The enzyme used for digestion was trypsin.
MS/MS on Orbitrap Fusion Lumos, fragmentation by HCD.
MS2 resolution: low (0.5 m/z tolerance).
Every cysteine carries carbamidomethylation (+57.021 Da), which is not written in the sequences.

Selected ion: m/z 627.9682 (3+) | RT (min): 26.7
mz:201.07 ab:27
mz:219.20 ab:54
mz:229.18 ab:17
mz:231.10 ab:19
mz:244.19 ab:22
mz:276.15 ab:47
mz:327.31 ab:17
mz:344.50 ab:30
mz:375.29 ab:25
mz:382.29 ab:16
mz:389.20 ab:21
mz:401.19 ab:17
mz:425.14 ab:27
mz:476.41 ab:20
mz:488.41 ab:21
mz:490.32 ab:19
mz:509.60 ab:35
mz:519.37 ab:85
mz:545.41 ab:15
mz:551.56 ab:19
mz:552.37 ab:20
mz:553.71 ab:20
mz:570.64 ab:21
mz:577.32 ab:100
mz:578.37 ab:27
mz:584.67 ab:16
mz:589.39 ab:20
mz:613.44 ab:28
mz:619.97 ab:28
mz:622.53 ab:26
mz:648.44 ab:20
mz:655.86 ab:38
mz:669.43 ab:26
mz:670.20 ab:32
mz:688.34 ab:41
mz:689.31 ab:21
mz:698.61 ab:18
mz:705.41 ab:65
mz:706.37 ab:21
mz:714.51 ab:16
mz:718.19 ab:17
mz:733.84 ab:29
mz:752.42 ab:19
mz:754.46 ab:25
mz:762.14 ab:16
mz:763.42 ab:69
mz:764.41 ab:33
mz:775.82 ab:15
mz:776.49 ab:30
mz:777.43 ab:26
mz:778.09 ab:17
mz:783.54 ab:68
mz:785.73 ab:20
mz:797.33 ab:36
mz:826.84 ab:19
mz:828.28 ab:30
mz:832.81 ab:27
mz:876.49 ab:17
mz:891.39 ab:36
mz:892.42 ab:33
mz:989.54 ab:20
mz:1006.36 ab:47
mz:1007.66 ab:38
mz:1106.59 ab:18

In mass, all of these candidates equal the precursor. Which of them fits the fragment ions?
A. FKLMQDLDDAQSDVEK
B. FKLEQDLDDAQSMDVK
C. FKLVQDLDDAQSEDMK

A, which is FKLMQDLDDAQSDVEK. b and y ions matched in the spectrum: 17 for A, 5 for B and 5 for C.

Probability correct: 99%
Peak annotations: 276.15 is y2 or b2; 375.29 is y3; 382.29 is b6++; 389.20 is b3; 490.32 is y4; 553.71 is b9++; 577.32 is y5; 578.37 is y5 M+1; 589.39 is b10++; 648.44 is b5; 705.41 is y6; 706.37 is y6 M+1; 754.46 is b13++; 763.42 is b6; 764.41 is b6 M+1; 776.49 is y7; 876.49 is b7; 891.39 is y8; 1006.36 is y9; 1106.59 is b9